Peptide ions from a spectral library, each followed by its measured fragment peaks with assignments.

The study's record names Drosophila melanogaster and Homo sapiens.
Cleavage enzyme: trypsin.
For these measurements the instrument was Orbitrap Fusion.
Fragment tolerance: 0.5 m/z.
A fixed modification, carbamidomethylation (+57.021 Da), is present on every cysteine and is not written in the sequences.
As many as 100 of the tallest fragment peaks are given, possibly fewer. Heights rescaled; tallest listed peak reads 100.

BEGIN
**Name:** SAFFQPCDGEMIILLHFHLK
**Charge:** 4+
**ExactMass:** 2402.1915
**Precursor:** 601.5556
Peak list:
115.0 (rel. int. 10)
120.1 (rel. int. 100) Imm-F
129.1 (rel. int. 38) y_1-H2O
130.1 (rel. int. 12)
131.1 (rel. int. 36) a_2
133.0 (rel. int. 11)
136.0 (rel. int. 14)
147.0 (rel. int. 18) y_1
159.0 (rel. int. 21) b_2
173.0 (rel. int. 23)
183.1 (rel. int. 23)
185.1 (rel. int. 29)
187.0 (rel. int. 12)
199.1 (rel. int. 16)
201.1 (rel. int. 28)
211.1 (rel. int. 19)
213.0 (rel. int. 22)
227.0 (rel. int. 12)
230.1 (rel. int. 12)
233.1 (rel. int. 32)
243.2 (rel. int. 10)
260.2 (rel. int. 18) y_2
261.1 (rel. int. 37)
267.1 (rel. int. 15)
276.0 (rel. int. 20)
277.1 (rel. int. 14)
278.1 (rel. int. 11)
282.1 (rel. int. 11)
288.2 (rel. int. 10)
295.1 (rel. int. 12)
300.1 (rel. int. 16)
302.0 (rel. int. 12)
305.3 (rel. int. 12)
306.1 (rel. int. 35) b_3
307.0 (rel. int. 10)
326.1 (rel. int. 16)
339.1 (rel. int. 13)
341.4 (rel. int. 14)
360.1 (rel. int. 11)
367.2 (rel. int. 16)
373.1 (rel. int. 14)
389.1 (rel. int. 11)
395.2 (rel. int. 20)
396.1 (rel. int. 10)
397.2 (rel. int. 16) y_3
425.1 (rel. int. 17)
426.1 (rel. int. 18)
433.0 (rel. int. 11)
452.3 (rel. int. 10)
453.1 (rel. int. 20) b_4
454.3 (rel. int. 10)
486.3 (rel. int. 10)
502.2 (rel. int. 11)
511.0 (rel. int. 23)
533.2 (rel. int. 13)
534.0 (rel. int. 10)
544.2 (rel. int. 14) y_4
559.0 (rel. int. 11)
566.2 (rel. int. 11)
567.2 (rel. int. 11)
582.2 (rel. int. 10)
592.2 (rel. int. 10)
608.5 (rel. int. 22)
609.4 (rel. int. 12)
616.2 (rel. int. 10)
619.9 (rel. int. 10)
621.9 (rel. int. 14)
633.2 (rel. int. 17)
638.5 (rel. int. 66)
639.3 (rel. int. 28)
648.3 (rel. int. 10)
681.2 (rel. int. 21) y_5
690.1 (rel. int. 11)
695.0 (rel. int. 29)
695.8 (rel. int. 19)
705.2 (rel. int. 15)
706.2 (rel. int. 10)
707.3 (rel. int. 12)
725.9 (rel. int. 19) y_12 2+
727.0 (rel. int. 11)
731.3 (rel. int. 20)
751.5 (rel. int. 15)
752.1 (rel. int. 11)
783.5 (rel. int. 24) y_13 2+
790.3 (rel. int. 24)
791.3 (rel. int. 23)
794.3 (rel. int. 21) y_6
795.2 (rel. int. 17)
812.3 (rel. int. 12)
844.3 (rel. int. 35)
864.3 (rel. int. 12)
907.4 (rel. int. 25) y_7
908.3 (rel. int. 13) y_7 isotope
912.1 (rel. int. 21) y_15 2+
937.4 (rel. int. 22)
938.3 (rel. int. 17)
943.4 (rel. int. 39)
1020.5 (rel. int. 27) y_8
1065.4 (rel. int. 13)
1066.4 (rel. int. 12)
END
Estimated confidence: near certain, 99%

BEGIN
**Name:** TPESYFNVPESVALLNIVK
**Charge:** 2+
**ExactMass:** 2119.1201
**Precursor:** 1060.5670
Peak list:
120.0 (rel. int. 18) Imm-F
147.1 (rel. int. 11) y_1
171.0 (rel. int. 11) a_2
187.1 (rel. int. 14)
199.1 (rel. int. 25) b_2
227.1 (rel. int. 18)
228.1 (rel. int. 15)
244.1 (rel. int. 14)
246.1 (rel. int. 16) y_2
287.0 (rel. int. 10)
296.1 (rel. int. 11)
314.1 (rel. int. 11)
328.0 (rel. int. 22) b_3
331.1 (rel. int. 10)
367.1 (rel. int. 11)
370.1 (rel. int. 18)
388.0 (rel. int. 12)
397.1 (rel. int. 13) b_4-H2O
412.1 (rel. int. 10)
413.1 (rel. int. 11)
415.1 (rel. int. 19) b_4
416.3 (rel. int. 12)
417.1 (rel. int. 11)
425.3 (rel. int. 10)
426.3 (rel. int. 14)
435.0 (rel. int. 10)
467.1 (rel. int. 10)
470.1 (rel. int. 10)
473.2 (rel. int. 23) y_4
474.2 (rel. int. 10)
484.2 (rel. int. 10)
485.3 (rel. int. 11)
506.1 (rel. int. 12)
507.0 (rel. int. 11)
523.3 (rel. int. 10)
533.1 (rel. int. 15)
550.3 (rel. int. 11)
551.1 (rel. int. 25)
560.1 (rel. int. 21) b_5-H2O
578.0 (rel. int. 15) b_5
586.2 (rel. int. 18) y_5
595.1 (rel. int. 10)
596.1 (rel. int. 11)
597.2 (rel. int. 17)
613.2 (rel. int. 78)
614.2 (rel. int. 22)
625.1 (rel. int. 12)
626.3 (rel. int. 14)
629.3 (rel. int. 11)
636.2 (rel. int. 14)
646.2 (rel. int. 13)
647.1 (rel. int. 17)
656.2 (rel. int. 14)
664.2 (rel. int. 19)
666.3 (rel. int. 10)
667.2 (rel. int. 11)
671.2 (rel. int. 21)
693.1 (rel. int. 11)
697.2 (rel. int. 11) a_6
699.3 (rel. int. 19) y_6
700.1 (rel. int. 13)
710.6 (rel. int. 14)
711.5 (rel. int. 22)
725.2 (rel. int. 10) b_6
745.3 (rel. int. 10)
770.3 (rel. int. 11) y_7
793.3 (rel. int. 18)
810.2 (rel. int. 11)
811.2 (rel. int. 10)
813.4 (rel. int. 10)
821.2 (rel. int. 18) b_7-H2O
822.3 (rel. int. 12)
824.4 (rel. int. 17)
838.2 (rel. int. 10)
839.2 (rel. int. 13) b_7
850.0 (rel. int. 11)
851.2 (rel. int. 15)
869.3 (rel. int. 18)
920.3 (rel. int. 13) b_8-H2O
921.3 (rel. int. 13)
937.5 (rel. int. 17)
938.3 (rel. int. 41) b_8
939.3 (rel. int. 29) b_8 isotope
954.4 (rel. int. 10)
958.3 (rel. int. 11)
982.4 (rel. int. 16)
991.3 (rel. int. 12)
1031.7 (rel. int. 13)
1032.8 (rel. int. 13)
1052.3 (rel. int. 17)
1101.5 (rel. int. 15)
1103.4 (rel. int. 10)
1110.5 (rel. int. 10)
1129.5 (rel. int. 21)
1130.4 (rel. int. 11)
1165.4 (rel. int. 11)
1182.5 (rel. int. 93) y_11
1183.6 (rel. int. 100)
1184.5 (rel. int. 20)
1311.5 (rel. int. 11)
END
Estimated confidence: near certain, 99%

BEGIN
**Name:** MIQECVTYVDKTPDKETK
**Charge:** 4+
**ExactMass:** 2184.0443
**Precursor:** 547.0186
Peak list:
120.1 (rel. int. 19)
129.1 (rel. int. 82) y_1-H2O
130.1 (rel. int. 17)
131.2 (rel. int. 12)
133.1 (rel. int. 15)
136.1 (rel. int. 56) Imm-Y
147.1 (rel. int. 22) y_1
157.1 (rel. int. 10)
171.1 (rel. int. 14)
172.1 (rel. int. 27)
173.2 (rel. int. 12)
175.2 (rel. int. 18)
185.2 (rel. int. 10)
199.2 (rel. int. 11)
201.1 (rel. int. 13)
213.2 (rel. int. 11)
217.2 (rel. int. 100) a_2
218.2 (rel. int. 15)
226.2 (rel. int. 14)
230.1 (rel. int. 16) y_2-H2O
235.2 (rel. int. 19)
237.2 (rel. int. 28)
240.1 (rel. int. 10)
242.1 (rel. int. 11)
244.2 (rel. int. 19)
245.1 (rel. int. 21) b_2
248.2 (rel. int. 30) y_2
249.2 (rel. int. 23)
258.1 (rel. int. 19)
260.2 (rel. int. 10)
265.1 (rel. int. 18)
272.1 (rel. int. 10)
277.1 (rel. int. 11)
341.2 (rel. int. 10)
343.1 (rel. int. 10)
359.3 (rel. int. 15)
373.1 (rel. int. 17) b_3
401.1 (rel. int. 21)
410.3 (rel. int. 9)
418.2 (rel. int. 12)
433.1 (rel. int. 11)
437.9 (rel. int. 10)
464.9 (rel. int. 10)
473.6 (rel. int. 19)
474.4 (rel. int. 14)
490.4 (rel. int. 12)
502.2 (rel. int. 14) b_4
505.3 (rel. int. 18) y_4
506.3 (rel. int. 10)
519.3 (rel. int. 13)
522.4 (rel. int. 10)
529.3 (rel. int. 10)
531.3 (rel. int. 28) y_9 2+
537.5 (rel. int. 13)
538.5 (rel. int. 25)
541.2 (rel. int. 13)
559.2 (rel. int. 10)
571.4 (rel. int. 26)
572.4 (rel. int. 18)
580.9 (rel. int. 50) y_10 2+
582.0 (rel. int. 12)
600.1 (rel. int. 12)
601.1 (rel. int. 12)
607.4 (rel. int. 22)
610.1 (rel. int. 21)
632.4 (rel. int. 13)
635.8 (rel. int. 31)
642.1 (rel. int. 41)
643.2 (rel. int. 10)
646.2 (rel. int. 13)
647.4 (rel. int. 11)
653.3 (rel. int. 15)
656.3 (rel. int. 19)
662.4 (rel. int. 79) y_11 2+
663.4 (rel. int. 23)
684.8 (rel. int. 28)
689.5 (rel. int. 10)
690.4 (rel. int. 11)
699.4 (rel. int. 11) y_6-H2O
702.6 (rel. int. 10)
704.5 (rel. int. 11)
713.0 (rel. int. 65) y_12 2+
714.0 (rel. int. 17)
717.3 (rel. int. 50) y_6
718.3 (rel. int. 24) y_6 isotope
719.2 (rel. int. 10)
762.2 (rel. int. 11)
763.1 (rel. int. 18)
764.9 (rel. int. 13)
815.3 (rel. int. 9)
816.4 (rel. int. 12)
818.3 (rel. int. 25) y_7
819.3 (rel. int. 16) y_7 isotope
842.5 (rel. int. 12) y_14 2+
863.4 (rel. int. 9)
864.4 (rel. int. 11)
865.4 (rel. int. 10)
907.1 (rel. int. 17) y_15 2+
946.4 (rel. int. 12) y_8
1061.4 (rel. int. 13)
END
Estimated confidence: near certain, 99%

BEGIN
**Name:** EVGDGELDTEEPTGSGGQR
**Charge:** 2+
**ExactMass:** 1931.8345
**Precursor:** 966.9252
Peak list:
129.1 (rel. int. 9)
175.0 (rel. int. 9) y_1
197.0 (rel. int. 8)
201.3 (rel. int. 16)
230.0 (rel. int. 7)
244.0 (rel. int. 8)
251.0 (rel. int. 7)
258.1 (rel. int. 10) a_3
267.2 (rel. int. 12)
268.2 (rel. int. 7)
272.1 (rel. int. 7)
274.0 (rel. int. 9)
283.1 (rel. int. 7)
294.0 (rel. int. 10)
302.3 (rel. int. 9)
331.1 (rel. int. 7)
337.2 (rel. int. 10)
341.0 (rel. int. 12)
355.1 (rel. int. 9)
375.9 (rel. int. 9)
383.1 (rel. int. 30) b_4-H2O
394.1 (rel. int. 7)
402.0 (rel. int. 8)
417.1 (rel. int. 16) y_4
425.3 (rel. int. 8)
440.0 (rel. int. 13) b_5-H2O
448.1 (rel. int. 8)
472.2 (rel. int. 8)
478.1 (rel. int. 9)
504.2 (rel. int. 7) y_5
511.5 (rel. int. 8)
524.1 (rel. int. 9)
529.2 (rel. int. 9)
542.1 (rel. int. 7)
551.1 (rel. int. 18)
552.0 (rel. int. 7)
559.2 (rel. int. 8) a_6
561.3 (rel. int. 19) y_6
569.0 (rel. int. 29) b_6-H2O
571.4 (rel. int. 9)
587.2 (rel. int. 12) b_6
594.9 (rel. int. 13)
600.2 (rel. int. 8)
605.1 (rel. int. 8)
611.0 (rel. int. 8)
616.2 (rel. int. 18)
640.9 (rel. int. 10)
657.3 (rel. int. 8)
668.2 (rel. int. 9)
674.3 (rel. int. 8)
712.3 (rel. int. 7)
726.2 (rel. int. 11)
740.2 (rel. int. 9)
742.3 (rel. int. 8) y_8-NH3
746.7 (rel. int. 8)
759.3 (rel. int. 100) y_8
760.3 (rel. int. 43) y_8 isotope
761.5 (rel. int. 11)
767.3 (rel. int. 7)
834.9 (rel. int. 9)
842.3 (rel. int. 25)
851.0 (rel. int. 9)
854.1 (rel. int. 14)
859.0 (rel. int. 11)
859.7 (rel. int. 8)
861.1 (rel. int. 13)
869.1 (rel. int. 8)
888.2 (rel. int. 43) y_9
889.3 (rel. int. 17) y_9 isotope
901.8 (rel. int. 10)
911.1 (rel. int. 8)
914.1 (rel. int. 16)
918.4 (rel. int. 9)
919.6 (rel. int. 11)
927.9 (rel. int. 10)
935.0 (rel. int. 12)
938.6 (rel. int. 7)
947.7 (rel. int. 7)
949.7 (rel. int. 12)
953.0 (rel. int. 7)
957.7 (rel. int. 23)
958.7 (rel. int. 8)
970.3 (rel. int. 8)
999.4 (rel. int. 7) y_10-H2O
1001.7 (rel. int. 7)
1017.3 (rel. int. 12) y_10
1020.1 (rel. int. 10)
1041.4 (rel. int. 11)
1053.5 (rel. int. 7)
1061.2 (rel. int. 8)
1072.0 (rel. int. 8)
1100.7 (rel. int. 8)
1103.5 (rel. int. 20)
1118.3 (rel. int. 21) y_11
1119.4 (rel. int. 25)
1168.6 (rel. int. 15)
1191.1 (rel. int. 7)
1206.8 (rel. int. 8)
1233.5 (rel. int. 14) y_12
1234.3 (rel. int. 9) y_12 isotope
END
Estimated confidence: near certain, 99%